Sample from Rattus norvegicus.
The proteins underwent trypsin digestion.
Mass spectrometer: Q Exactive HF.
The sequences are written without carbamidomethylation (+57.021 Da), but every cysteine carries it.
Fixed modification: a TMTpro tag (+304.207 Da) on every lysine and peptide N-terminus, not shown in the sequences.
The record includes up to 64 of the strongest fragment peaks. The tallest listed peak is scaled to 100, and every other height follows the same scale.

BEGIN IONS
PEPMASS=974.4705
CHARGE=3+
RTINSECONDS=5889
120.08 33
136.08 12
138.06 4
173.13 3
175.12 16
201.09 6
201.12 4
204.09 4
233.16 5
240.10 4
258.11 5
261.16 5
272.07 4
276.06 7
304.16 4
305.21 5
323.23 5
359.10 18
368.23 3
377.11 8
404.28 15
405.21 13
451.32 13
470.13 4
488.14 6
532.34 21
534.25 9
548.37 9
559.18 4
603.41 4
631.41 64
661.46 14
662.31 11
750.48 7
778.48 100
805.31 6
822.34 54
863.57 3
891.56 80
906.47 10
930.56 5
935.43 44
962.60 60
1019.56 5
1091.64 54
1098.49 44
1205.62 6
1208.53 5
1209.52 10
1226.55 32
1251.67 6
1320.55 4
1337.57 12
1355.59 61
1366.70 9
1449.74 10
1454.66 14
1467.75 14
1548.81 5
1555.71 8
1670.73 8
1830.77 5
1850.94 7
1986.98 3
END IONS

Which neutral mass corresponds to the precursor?
2920.390 Da, from (m/z − 1.00728) × 3.

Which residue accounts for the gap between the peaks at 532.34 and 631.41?
A difference of 99.07 is observed; it matches valine (V), residue mass 99.07.

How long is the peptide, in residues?
Peptide length = 21 residues.

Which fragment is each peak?
y1+ +R at 175.12; y2+ +E at 304.16; y3+ +T at 405.21; y4+ +E at 534.25; y5+ +Q at 662.31; y6+ +C at 822.34; y7+ +I at 935.43; y8+ +Y at 1098.49; y9+ +Q at 1226.55; y10+ +E at 1355.59; y11+ +V at 1454.66; y12+ +T at 1555.71; y13+ +D at 1670.73; y14+ +C at 1830.77; b1+ +V at 404.28; b2+ +Q at 532.34; b3+ +V at 631.41; b4+ +F at 778.48; b5+ +L at 891.56; b6+ +A at 962.60; b7+ +E at 1091.64; b8+ +C at 1251.67; b9+ +D at 1366.70; b10+ +T at 1467.75; b14+ at 1986.98; y6-NH3+ at 805.31; y9-H2O+ at 1208.53; y9-NH3+ at 1209.52; y10-H2O+ at 1337.57; b10-H2O+ at 1449.74; b11-H2O+ at 1548.81; a3+ at 603.41; a4+ at 750.48; a5+ at 863.57; TV-CO internal at 173.13; AE internal at 201.09; TV internal at 201.12; FL-CO internal at 233.16; EQ-H2O internal at 240.10; EQ internal at 258.11; FL internal at 261.16; CD internal at 276.06; CDT-H2O internal at 359.10; CDT internal at 377.11; imm. F at 120.08; imm. Y at 136.08; whole tag at 305.21

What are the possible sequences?
VQVFLAECDTVEQYICQETER (99%)

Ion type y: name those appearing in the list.
y1, y2, y3, y4, y5, y6, y7, y8, y9, y10, y11, y12, y13 and y14.

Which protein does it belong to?
BAG family molecular chaperone regulator 1 (Bag1, B0K019), residues 328 to 348.